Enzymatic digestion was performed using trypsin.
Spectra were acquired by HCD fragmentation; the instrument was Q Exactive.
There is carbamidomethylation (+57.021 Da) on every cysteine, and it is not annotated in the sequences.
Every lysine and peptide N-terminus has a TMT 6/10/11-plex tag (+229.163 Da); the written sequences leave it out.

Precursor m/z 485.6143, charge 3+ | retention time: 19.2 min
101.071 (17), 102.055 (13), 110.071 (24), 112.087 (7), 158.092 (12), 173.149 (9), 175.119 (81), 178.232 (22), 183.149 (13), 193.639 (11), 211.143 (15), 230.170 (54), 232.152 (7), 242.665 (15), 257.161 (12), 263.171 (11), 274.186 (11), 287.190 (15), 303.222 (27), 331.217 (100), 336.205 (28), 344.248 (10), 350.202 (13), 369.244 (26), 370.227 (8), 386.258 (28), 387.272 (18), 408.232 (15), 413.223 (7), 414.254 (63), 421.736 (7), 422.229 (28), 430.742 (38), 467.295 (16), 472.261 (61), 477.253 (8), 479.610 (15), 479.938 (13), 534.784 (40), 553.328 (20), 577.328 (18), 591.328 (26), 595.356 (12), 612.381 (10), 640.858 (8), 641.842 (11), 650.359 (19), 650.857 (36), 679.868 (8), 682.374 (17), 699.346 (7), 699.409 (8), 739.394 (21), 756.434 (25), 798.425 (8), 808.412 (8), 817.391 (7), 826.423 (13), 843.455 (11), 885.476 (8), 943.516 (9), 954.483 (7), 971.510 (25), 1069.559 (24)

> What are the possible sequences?
RPSEGSQPLVR
How sure: 0.99
Other possibilities: n/a

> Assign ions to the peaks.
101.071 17 imm Q
102.055 13 imm E
110.071 24 ?
112.087 7 imm R-17
158.092 12 y1-17
173.149 9 ?
175.119 81 y1
178.232 22 ?
183.149 13 int PL-28
193.639 11 b1^2
211.143 15 int PL
230.170 54 intact tag
232.152 7 ?
242.665 15 y4^2
257.161 12 y2-17
263.171 11 ?
274.186 11 y2
287.190 15 ?
303.222 27 ?
331.217 100 ?
336.205 28 ?
344.248 10 ?
350.202 13 b4^2
369.244 26 ?
370.227 8 ?
386.258 28 ?
387.272 18 y3
408.232 15 ?
413.223 7 b6-18^2
414.254 63 ?
421.736 7 ?
422.229 28 b6^2
430.742 38 ?
467.295 16 y4-17
472.261 61 ?
477.253 8 b7-18^2
479.610 15 precursor-18^3
479.938 13 precursor-17^3
534.784 40 b8^2
553.328 20 b3-17
577.328 18 ?
591.328 26 b9^2
595.356 12 y5-17
612.381 10 y5
640.858 8 b10^2
641.842 11 ?
650.359 19 ?
650.857 36 ?
679.868 8 ?
682.374 17 b4-17
699.346 7 ?
699.409 8 ?
739.394 21 b5-17
756.434 25 ?
798.425 8 ?
808.412 8 ?
817.391 7 ?
826.423 13 b6-17
843.455 11 b6
885.476 8 y8
943.516 9 a7
954.483 7 b7-17
971.510 25 b7
1069.559 24 y10